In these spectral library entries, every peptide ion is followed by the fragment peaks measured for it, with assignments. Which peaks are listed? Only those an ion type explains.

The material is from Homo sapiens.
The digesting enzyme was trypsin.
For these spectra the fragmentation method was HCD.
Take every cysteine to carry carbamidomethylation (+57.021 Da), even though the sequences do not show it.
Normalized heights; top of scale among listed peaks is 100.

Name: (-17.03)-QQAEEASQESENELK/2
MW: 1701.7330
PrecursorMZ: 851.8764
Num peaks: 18
102.056 7 immonium E
129.103 20 y1-H2O
130.087 17 y1-NH3
147.113 30 y1
240.099 47 b2
260.197 10 y2
311.136 100 b3
312.119 9 internal AEE-H2O
330.131 61 internal AEE
412.182 7 a4
440.178 44 b4
503.288 8 y4
569.221 29 b5
719.355 35 y6
848.403 31 y7
959.426 19 y8-NH3
1063.496 68 y9
1263.570 10 y11
Estimated probability: 0.99

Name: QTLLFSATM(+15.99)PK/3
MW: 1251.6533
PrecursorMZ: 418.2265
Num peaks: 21
120.081 100 immonium F
129.103 16 y1-H2O
130.087 6 y1-NH3
147.113 9 y1
212.104 8 b2-H2O
226.155 8 y2-H2O
230.114 13 b2
244.167 33 y2
325.188 17 b3-H2O
327.206 5 y3-CH4SO
343.199 12 b3
428.249 7 y4-CH4SO
438.274 13 b4-H2O
456.283 8 b4
492.251 26 y4
499.291 13 y5-CH4SO
563.289 12 y5
586.323 15 b5-NH3
632.307 5 y6-H2O
650.316 12 y6
779.381 4 y7-H2O
Estimated probability: 0.99

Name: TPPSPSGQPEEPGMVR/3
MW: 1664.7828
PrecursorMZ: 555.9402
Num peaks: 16
171.114 12 a2
175.120 13 y1
199.109 22 b2
227.104 29 internal PE
280.156 23 y5^2
356.148 24 internal PEE
383.196 9 b4
457.727 34 y8^2
462.253 13 y4
549.272 8 b6-H2O
559.307 100 y5
688.351 34 y6
734.351 20 y14^2
752.363 33 b8
817.387 14 y7
914.446 49 y8
Estimated probability: 0.99